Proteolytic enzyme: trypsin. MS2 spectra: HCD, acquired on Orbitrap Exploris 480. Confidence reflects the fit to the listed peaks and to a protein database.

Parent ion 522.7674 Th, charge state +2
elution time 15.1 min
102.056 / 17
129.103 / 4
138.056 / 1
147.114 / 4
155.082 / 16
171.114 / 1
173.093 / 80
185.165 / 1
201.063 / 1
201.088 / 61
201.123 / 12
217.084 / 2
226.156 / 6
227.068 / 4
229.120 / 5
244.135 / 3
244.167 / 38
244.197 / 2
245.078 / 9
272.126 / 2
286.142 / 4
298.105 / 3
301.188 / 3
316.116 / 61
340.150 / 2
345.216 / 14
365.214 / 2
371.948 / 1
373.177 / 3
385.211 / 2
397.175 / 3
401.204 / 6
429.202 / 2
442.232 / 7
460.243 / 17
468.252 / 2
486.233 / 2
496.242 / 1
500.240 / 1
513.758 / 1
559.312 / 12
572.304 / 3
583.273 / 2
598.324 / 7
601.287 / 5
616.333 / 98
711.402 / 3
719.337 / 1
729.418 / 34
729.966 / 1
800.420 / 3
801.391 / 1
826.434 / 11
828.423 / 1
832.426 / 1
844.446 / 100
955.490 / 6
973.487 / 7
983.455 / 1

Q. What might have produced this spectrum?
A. AEDLGVDTPK [confident]

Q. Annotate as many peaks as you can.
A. 844.45: y8; 616.33: y6; 173.09: a2; 201.09: b2; 316.12: b3; 244.17: y2; 729.42: y7; 102.06: immonium E; 460.24: y4; 345.22: y3; 559.31: y5; 201.12: int. DL-CO; 826.43: y8-H2O; 245.08: int. ED; 442.23: y4-H2O; 973.49: y9; 598.32: y6-H2O; 401.20: a4; 226.16: y2-H2O; 229.12: int. DL; 129.10: y1-H2O; 227.07: int. ED-H2O; 286.14: int. DLG; 147.11: y1; 711.40: y7-H2O; 373.18: int. GVDT; 298.11: b3-H2O; 385.21: int. DLGV; 217.08: int. DT; 272.13: int. GVD; 365.21: y7²⁺; 429.20: b4; 513.76: parent-H2O²⁺; 171.11: int. LG

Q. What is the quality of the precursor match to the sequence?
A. The computed m/z is 522.7640; the error is therefore +6.4 ppm.

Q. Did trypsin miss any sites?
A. Count: 0.